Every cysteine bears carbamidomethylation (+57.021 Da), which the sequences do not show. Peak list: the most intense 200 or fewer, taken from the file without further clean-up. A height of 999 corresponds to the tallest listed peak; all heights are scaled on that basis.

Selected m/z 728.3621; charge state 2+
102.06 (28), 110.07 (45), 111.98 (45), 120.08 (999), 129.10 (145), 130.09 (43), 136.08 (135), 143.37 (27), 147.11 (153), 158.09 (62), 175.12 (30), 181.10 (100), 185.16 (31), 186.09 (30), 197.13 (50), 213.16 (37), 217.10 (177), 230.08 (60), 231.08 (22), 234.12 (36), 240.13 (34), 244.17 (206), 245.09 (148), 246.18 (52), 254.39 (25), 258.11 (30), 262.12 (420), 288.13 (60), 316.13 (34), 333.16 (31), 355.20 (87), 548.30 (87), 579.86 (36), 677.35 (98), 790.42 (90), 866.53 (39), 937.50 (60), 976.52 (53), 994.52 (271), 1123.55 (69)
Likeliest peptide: FNAEGFLENTSVK
Match confidence: 0.99
Formula: C65H98N16O22 | Theoretical neutral mass: 1454.7042 Da | Explained intensity: 68% | Backbone bonds with an ion: 9 of 12 | From protein: Selenocysteine-specific translation elongation factor (selB, S6A4Q6) | Residues: 368-380 | Neutral mass: 1454.710 Da
Peak assignments:
m/z 102.06: imm. E
m/z 120.08: imm. F
m/z 129.10: y1-H2O+
m/z 130.09: y1-NH3+
m/z 147.11: y1+
m/z 234.12: a2+
m/z 245.09: b2-NH3+
m/z 246.18: y2+
m/z 258.11: internal AEG
m/z 262.12: b2+
m/z 316.13: b3-NH3+
m/z 333.16: b3+
m/z 548.30: y5+
m/z 677.35: y6+
m/z 790.42: y7+
m/z 937.50: y8+
m/z 976.52: y9-H2O+
m/z 994.52: y9+
m/z 1123.55: y10+

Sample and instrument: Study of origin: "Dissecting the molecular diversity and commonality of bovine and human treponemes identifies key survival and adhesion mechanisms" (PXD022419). Conditions of this sample: organism: Treponema pedis; material: cell pellet. Protease used: trypsin. Acquisition was done on Q Exactive.